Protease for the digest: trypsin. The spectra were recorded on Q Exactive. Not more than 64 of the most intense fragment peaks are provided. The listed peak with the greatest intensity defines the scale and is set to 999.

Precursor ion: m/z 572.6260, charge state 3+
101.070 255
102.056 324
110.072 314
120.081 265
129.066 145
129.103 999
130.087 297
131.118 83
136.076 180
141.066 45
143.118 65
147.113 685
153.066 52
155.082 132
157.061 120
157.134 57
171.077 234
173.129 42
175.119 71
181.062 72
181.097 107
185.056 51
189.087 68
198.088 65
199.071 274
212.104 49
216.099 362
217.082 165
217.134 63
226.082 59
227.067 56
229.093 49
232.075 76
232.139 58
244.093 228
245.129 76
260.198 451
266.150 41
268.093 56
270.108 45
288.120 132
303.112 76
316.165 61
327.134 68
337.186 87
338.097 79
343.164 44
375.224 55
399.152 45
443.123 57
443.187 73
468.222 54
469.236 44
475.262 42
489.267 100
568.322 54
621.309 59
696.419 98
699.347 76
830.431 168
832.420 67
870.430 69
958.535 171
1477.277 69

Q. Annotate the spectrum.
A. y(1) +K at 147.113, y(2) +I at 260.198, y(3) +D at 375.224, y(4) +N at 489.267, y(7) +NNL at 830.431, y(8) +K at 958.535, b(2) +NE at 244.093, y(1)-H2O at 129.103, y(1)-NH3 at 130.087, b(2)-H2O at 226.082, b(2)-NH3 at 227.067, a(2) at 216.099, internal-SEA-H2O at 270.108, internal-SEA at 288.120, internal-LND at 343.164, immonium Q at 101.070, immonium E at 102.056

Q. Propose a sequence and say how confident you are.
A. NEQSEAVKNNLNDIK (confidence 99%)

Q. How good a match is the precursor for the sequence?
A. The mass error is +4.4 ppm, as the calculated m/z is 572.6235.

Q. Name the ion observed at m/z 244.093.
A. The signal at m/z 244.093 corresponds to b(2), namely the first 2 residues (NE), charge 1+.

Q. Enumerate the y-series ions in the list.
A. y1, y2, y3, y4, y7 and y8.

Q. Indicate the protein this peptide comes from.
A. Uncharacterized protein (FUT82_07425, A0A0B7GVD1, Treponema phagedenis), residues 310 to 324.